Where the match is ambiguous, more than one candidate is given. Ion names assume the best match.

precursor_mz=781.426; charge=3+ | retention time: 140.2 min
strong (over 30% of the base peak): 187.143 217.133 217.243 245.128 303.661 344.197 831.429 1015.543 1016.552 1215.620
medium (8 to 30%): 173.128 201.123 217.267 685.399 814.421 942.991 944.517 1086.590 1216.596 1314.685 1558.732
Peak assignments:
a2: 187.143
internal PFV: 344.197
y7-NH3: 814.421
y7: 831.429
y8: 944.517
y9: 1015.543
y9 iso1: 1016.552
y10: 1086.590
y11: 1215.620
y12: 1314.685
y14: 1558.732
Call: TIPFVILDEVEAALDEANVKR (confidence 90%)
Monoisotopic mass: 2341.2529 Da | Intensity explained: 55% | Bond coverage: 7 of 20

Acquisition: The sample was sourced from Streptococcus mutans serotype C. Sample conditions: material: cytoplasmic membrane; medium: Terleckyj defined medium; genotype: wild type. Proteolytic enzyme: trypsin. The instrument used was Q Exactive HF.